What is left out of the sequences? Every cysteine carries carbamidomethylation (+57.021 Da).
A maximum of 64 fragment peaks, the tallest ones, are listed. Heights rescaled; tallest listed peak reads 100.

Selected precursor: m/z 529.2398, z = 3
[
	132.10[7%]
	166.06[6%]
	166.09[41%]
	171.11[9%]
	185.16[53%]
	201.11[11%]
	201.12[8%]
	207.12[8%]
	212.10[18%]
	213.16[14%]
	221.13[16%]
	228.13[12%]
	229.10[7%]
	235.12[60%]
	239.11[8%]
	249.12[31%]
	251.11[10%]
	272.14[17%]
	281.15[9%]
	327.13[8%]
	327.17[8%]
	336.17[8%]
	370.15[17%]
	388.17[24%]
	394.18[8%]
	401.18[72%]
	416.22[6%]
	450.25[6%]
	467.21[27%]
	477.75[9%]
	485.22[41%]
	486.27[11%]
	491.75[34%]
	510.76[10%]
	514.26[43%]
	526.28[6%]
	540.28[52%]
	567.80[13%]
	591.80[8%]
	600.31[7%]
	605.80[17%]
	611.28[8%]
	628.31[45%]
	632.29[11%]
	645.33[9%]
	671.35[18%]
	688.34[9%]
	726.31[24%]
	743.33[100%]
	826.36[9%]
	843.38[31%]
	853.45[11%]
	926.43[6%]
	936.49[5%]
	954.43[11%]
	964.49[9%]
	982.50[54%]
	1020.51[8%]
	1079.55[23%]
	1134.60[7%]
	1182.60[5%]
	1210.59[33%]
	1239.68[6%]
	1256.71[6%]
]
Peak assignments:
251.11  y2 +TM
388.17  y3 +H
485.22  y4 +P
632.29  y5 +F
843.38  y7 +PN
272.14  b2 +RD
401.18  b3 +E
514.26  b4 +L
628.31  b5 +N
743.33  b6 +D
954.43  b8 +PN
370.15  y3-H2O
467.21  y4-H2O
826.36  y7-NH3
249.12  b4-NH3^2+
611.28  b5-NH3
726.31  b6-NH3
486.27  a4
600.31  a5
926.43  a8
207.12  internal PH-CO
212.10  internal PN
228.13  internal LN
235.12  internal PH
239.11  internal HT
327.13  internal NDP
336.17  internal PHT
Leading candidate: RDELNDPNFPHTM 99%
Bond coverage: 9 of 12 | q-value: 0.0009 | From protein: UDP-glucuronosyltransferase (ugt-62, Q21603) | Order not shown by the fragments: R1-D2, P7-N8, T12-M13

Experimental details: Organism: Caenorhabditis elegans. Sample details: strain: syp-4::ha(ie29); gfp::cosa-1(meIs8); genotype: HA-tagged SYP-4, GFP-tagged COSA-1; material: meiotic nuclei from germline; time: young adult (48 hours after L1); medium: peptone-enriched nematode growth medium with E. coli OP50; treatment: bait: anti-HA antibody (SYP-4::HA); extract: anti-HA immunoprecipitation, in-gel digestion. enzyme=chymotrypsin.